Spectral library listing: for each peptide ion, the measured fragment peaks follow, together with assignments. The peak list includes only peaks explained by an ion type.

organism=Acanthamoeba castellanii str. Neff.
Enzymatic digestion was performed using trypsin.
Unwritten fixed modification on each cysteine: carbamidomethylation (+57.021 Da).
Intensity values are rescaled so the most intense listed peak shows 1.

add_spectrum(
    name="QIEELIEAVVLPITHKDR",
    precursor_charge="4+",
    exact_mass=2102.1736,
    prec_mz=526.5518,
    productMz=[102.056,175.120,354.169,418.244,490.287,500.239,589.359,596.302,613.323,656.350,866.483,979.561,1078.639],
    height=[0.06,0.12,0.04,0.03,0.15,0.04,0.04,0.04,0.04,0.11,1.00,0.05,0.06],
    label=["E immonium","y1","b3-NH3","y3","y8^2","b4","y10^2","b5-NH3","b5","y5","y7","y8","y9"]
)
Probability correct: 99%

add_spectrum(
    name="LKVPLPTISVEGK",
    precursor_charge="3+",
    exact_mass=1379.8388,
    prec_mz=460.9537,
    productMz=[129.102,130.086,147.113,169.133,171.113,181.097,186.124,187.108,197.128,199.108,204.134,211.144,242.186,310.212,315.166,323.244,325.224,333.177,341.255,410.315,421.281,432.245,438.307,466.303,519.277,523.399,534.366,551.392,627.335,632.361,715.396,731.481,733.407,749.492,812.451,830.460,925.538,1022.585,1121.655,1249.741],
    height=[1.00,0.04,0.08,0.07,0.11,0.08,0.08,0.09,0.19,0.12,0.45,0.22,0.23,0.07,0.26,0.07,0.04,0.28,0.20,0.21,0.04,0.18,0.32,0.33,0.90,0.21,0.09,0.30,0.04,0.51,0.07,0.18,0.48,0.12,0.81,0.79,0.12,0.35,0.15,0.06],
    label=["y1-H2O","y1-NH3","y1","int(VP-CO)","int(PT-CO)","int(PT-H2O)","y2-H2O","y2-NH3","int(VP)","int(PT)","y2","b4-NH3^2","b2","int(VPL)","y3-H2O","b3-H2O","int(KVP)","y3","b3","a4","b4-NH3","y4","b4","b9-H2O^2","y5","a5","b5-NH3","b5","int(PTISVE)","y6","y7-H2O","b7-H2O","y7","b7","y8-H2O","y8","y9-H2O","y10-H2O","y11-H2O","y12-H2O"]
)
Probability correct: 99%

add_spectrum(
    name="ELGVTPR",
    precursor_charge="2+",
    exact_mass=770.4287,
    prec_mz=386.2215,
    productMz=[102.055,129.102,157.097,175.119,201.124,215.139,225.123,240.134,243.134,258.145,272.172,282.145,355.209,356.192,373.219,381.214,472.288,482.262,511.300,529.310,642.393],
    height=[0.04,0.24,0.05,0.11,0.01,0.34,0.13,0.01,0.03,0.03,0.20,0.01,0.02,0.02,0.56,0.01,0.08,0.03,0.11,1.00,0.04],
    label=["a1","int(GV-CO)","int(GV)","y1","int(VT)","a2","b2-H2O","int(GVT-H2O)","b2","int(GVT)","y2","b3-H2O","y3-H2O","y3-NH3","y3","b4-H2O","y4","b5-H2O","y5-H2O","y5","y6"]
)
Probability correct: 99%